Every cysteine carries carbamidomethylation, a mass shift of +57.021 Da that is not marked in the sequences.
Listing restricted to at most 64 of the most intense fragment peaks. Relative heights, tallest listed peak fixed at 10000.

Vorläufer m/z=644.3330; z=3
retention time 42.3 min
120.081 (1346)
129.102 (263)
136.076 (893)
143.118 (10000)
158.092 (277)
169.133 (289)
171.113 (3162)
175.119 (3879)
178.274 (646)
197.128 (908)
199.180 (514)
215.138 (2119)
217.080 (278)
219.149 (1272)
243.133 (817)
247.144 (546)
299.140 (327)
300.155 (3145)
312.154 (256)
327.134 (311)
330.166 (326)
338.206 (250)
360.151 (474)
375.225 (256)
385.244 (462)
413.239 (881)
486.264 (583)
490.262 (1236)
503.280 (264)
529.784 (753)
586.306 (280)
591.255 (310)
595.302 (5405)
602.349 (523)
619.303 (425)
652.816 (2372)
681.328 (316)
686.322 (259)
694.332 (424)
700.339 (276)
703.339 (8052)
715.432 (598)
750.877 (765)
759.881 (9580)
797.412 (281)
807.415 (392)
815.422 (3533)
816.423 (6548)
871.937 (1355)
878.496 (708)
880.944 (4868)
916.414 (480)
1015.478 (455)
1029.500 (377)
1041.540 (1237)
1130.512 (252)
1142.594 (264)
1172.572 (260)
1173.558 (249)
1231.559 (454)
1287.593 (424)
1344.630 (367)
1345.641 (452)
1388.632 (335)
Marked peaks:
* 143.12 = a2
* 158.09 = y1-NH3
* 169.13 = int PV-CO
* 171.11 = b2
* 175.12 = y1
* 197.13 = int PV
* 215.14 = int LT
* 217.08 = int TD
* 243.13 = int IE
* 300.16 = b3
* 312.15 = int LTD-H2O
* 330.17 = int LTD
* 360.15 = y3-NH3
* 385.24 = a4
* 413.24 = b4
* 486.26 = y8 2+
* 490.26 = y4
* 529.78 = y9 2+
* 595.30 = y10 2+
* 619.30 = y5
* 652.82 = y11 2+
* 694.33 = y12-H2O 2+
* 703.34 = y12 2+
* 750.88 = y13-H2O 2+
* 759.88 = y13 2+
* 797.41 = y7-H2O
* 807.42 = y14-H2O 2+
* 815.42 = y7
* 816.42 = y14 2+
* 871.94 = y15-H2O 2+
* 880.94 = y15 2+
* 1041.54 = y9-NH3
* 1172.57 = y10-NH3
* 1287.59 = y11-NH3
Likeliest peptide: GIEILTDMSRPVELSDR
P(correct): 99%
PTMs: none | Formula: C81H139N23O29S | Precursor error: -3.0 ppm | Explained intensity: 85% | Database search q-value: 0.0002 | Measured neutral mass: 1929.977 Da | Residues whose order the peaks leave open: G1-I2, P11-V12, L14-D16

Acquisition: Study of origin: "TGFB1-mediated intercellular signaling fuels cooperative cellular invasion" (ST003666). The sample under study is from Homo sapiens. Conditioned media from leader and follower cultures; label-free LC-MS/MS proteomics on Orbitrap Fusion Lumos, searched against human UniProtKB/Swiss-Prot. Conditions of this sample: material: conditioned medium; strain: follower subpopulation. Digested with trypsin. For these measurements the instrument was Thermo Orbitrap Fusion Lumos Tribrid and fragmentation was done by HCD.